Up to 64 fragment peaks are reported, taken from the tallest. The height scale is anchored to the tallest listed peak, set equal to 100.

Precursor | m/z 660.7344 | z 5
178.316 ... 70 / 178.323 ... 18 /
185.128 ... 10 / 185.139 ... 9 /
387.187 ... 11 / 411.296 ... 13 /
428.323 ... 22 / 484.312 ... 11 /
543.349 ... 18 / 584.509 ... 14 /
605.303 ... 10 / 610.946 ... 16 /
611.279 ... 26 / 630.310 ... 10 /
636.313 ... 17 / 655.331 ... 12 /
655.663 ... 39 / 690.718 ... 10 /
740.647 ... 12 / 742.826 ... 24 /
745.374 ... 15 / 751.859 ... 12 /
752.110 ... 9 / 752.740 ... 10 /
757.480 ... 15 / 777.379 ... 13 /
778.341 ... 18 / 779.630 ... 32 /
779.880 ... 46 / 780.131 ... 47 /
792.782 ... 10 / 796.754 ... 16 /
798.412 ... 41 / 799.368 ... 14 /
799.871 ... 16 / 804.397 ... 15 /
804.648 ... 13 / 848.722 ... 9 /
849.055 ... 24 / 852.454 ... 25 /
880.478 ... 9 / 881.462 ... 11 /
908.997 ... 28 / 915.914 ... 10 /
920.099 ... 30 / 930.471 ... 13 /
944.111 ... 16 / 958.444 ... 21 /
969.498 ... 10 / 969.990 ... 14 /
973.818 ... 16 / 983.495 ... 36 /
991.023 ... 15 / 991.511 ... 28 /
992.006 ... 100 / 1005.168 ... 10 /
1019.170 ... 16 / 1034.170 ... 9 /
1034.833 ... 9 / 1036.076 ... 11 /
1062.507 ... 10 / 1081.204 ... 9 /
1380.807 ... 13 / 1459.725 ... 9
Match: ALLLDTIKVPSPDC[Carbamidomethyl]YLRPEGMSWEEHSR, tentative / ALLLDTLKVPSPDC[Carbamidomethyl]YLRPEGMSWEEHSR, tentative
Mass alone cannot separate the I and L versions.
Measured neutral mass: 3298.636 Da
Assigned peaks for the leading candidate:
185.128  b2+
411.296  b4+
428.323  c4+
484.312  b9++
543.349  c5+
690.718  c18+++
740.647  z18+++
742.826  z12++
752.740  c20+++
757.480  c7+
778.341  y19+++
799.368  z13++
799.871  z13++ M+1
848.722  z21+++
849.055  z21+++ M+1
852.454  c15++
908.997  c16++
920.099  z23+++
930.471  c24+++
958.444  z24+++
1019.170  c26+++
1380.807  c13+
1459.725  c25++

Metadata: Experimental condition: organism: Homo sapiens; method: Orbitrap Fusion Lumos, trypsin digest, EThcD. For digestion, trypsin was used. Peptides were fragmented with EThcD.